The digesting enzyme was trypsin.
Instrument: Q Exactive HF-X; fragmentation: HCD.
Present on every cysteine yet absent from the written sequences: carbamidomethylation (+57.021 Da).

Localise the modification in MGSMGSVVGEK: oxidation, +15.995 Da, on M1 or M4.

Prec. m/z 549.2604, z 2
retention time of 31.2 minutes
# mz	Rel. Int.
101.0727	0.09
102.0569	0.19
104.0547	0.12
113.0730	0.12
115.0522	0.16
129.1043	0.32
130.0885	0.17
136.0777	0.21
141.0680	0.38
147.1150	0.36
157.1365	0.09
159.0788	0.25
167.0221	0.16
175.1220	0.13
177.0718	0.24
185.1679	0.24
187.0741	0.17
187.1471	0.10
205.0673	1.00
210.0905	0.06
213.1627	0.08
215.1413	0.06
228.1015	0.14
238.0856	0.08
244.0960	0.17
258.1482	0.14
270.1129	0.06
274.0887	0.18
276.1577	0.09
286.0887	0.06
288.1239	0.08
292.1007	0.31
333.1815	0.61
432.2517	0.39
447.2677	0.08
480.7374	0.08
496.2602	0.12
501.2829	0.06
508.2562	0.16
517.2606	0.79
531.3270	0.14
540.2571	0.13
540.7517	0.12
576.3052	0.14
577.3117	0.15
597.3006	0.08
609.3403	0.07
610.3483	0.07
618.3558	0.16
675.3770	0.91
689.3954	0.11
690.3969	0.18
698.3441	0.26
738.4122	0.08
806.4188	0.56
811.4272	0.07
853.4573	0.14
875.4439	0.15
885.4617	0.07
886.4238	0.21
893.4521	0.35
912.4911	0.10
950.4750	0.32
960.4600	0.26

Position of the modification: M1. Written out: M(ox)GSMGSVVGEK. A fit to b2 at 205.0673, y8 at 806.4188 and y9 at 893.4521 is obtained with M1 and not with M4.

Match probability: 0.99
Peak labels:
147.1150,y1
276.1577,y2
333.1815,y3
432.2517,y4
531.3270,y5
618.3558,y6
675.3770,y7
806.4188,y8
893.4521,y9
950.4750,y10
205.0673,b2
292.1007,b3
129.1043,y1-H2O
130.0885,y1-NH3
258.1482,y2-H2O
875.4439,y9-H2O
141.0680,b2-CH4SO
228.1015,b3-CH4SO
274.0887,b3-H2O
177.0718,a2
517.2606,precursor-CH4SO²⁺
540.2571,precursor-H2O²⁺
540.7517,precursor-NH3²⁺
159.0788,int(GE-CO)
187.0741,int(GE)
102.0569,immonium E
104.0547,immonium M